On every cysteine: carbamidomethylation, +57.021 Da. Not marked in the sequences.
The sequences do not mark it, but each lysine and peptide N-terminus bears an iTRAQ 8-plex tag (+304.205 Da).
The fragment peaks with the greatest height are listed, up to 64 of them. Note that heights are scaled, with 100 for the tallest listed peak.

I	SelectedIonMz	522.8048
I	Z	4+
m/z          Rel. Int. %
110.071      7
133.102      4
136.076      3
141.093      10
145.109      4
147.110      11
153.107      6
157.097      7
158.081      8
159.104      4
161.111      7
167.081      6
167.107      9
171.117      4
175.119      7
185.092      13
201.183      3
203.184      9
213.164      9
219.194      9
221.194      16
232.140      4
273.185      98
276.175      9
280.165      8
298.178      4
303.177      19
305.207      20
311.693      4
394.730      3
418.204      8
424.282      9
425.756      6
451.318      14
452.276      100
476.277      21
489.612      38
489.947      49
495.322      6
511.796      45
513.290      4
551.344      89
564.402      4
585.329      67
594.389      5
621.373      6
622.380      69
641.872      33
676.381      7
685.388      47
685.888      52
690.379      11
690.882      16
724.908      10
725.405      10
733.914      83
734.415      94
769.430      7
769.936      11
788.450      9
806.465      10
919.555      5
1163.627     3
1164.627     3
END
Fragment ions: 175.12 y1; 232.14 y2; 303.18 y3; 418.20 y4; 425.76 y5 2+; 476.28 y6 2+; 511.80 y7 2+; 585.33 y8 2+; 641.87 y9 2+; 685.39 y10 2+; 733.91 y11 2+; 489.61 y11 3+; 769.43 y12 2+; 513.29 y12 3+; 452.28 b1; 551.34 b2; 622.38 b3; 806.47 b5; 919.56 b6; 676.38 y10-H2O 2+; 724.91 y11-H2O 2+; 725.41 y11-NH3 2+; 788.45 b5-H2O; 424.28 a1; 594.39 a3; 157.10 int(PS-CO); 167.08 int(PS-H2O); 185.09 int(PS); 489.95 y11 3+ isotope; 685.89 y10 2+ isotope; 734.42 y11 2+ isotope; 769.94 y12 2+ isotope
Putative peptide: FVAPSLFATKDAGR (high)
Calculated mass: 2087.1989 Da; Mass error: -4.2 ppm; Cleavages seen: 13 of 13; Source protein: Small ribosomal subunit protein eS1 (PHATRDRAFT_17545, B7FPM3); Position in protein: 32-45; Protein's organism: Phaeodactylum tricornutum; Neutral mass: 2087.190 Da; Stretches of unproven order: none

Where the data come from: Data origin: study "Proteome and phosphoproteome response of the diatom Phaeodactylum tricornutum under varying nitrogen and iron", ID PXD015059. Sample organism: Phaeodactylum tricornutum. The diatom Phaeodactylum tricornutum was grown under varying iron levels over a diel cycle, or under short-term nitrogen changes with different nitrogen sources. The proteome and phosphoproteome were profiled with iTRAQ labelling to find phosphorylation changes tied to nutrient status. Experimental condition: material: cells. Digestion protease: trypsin. Measurements were performed with LTQ Orbitrap Velos as the instrument.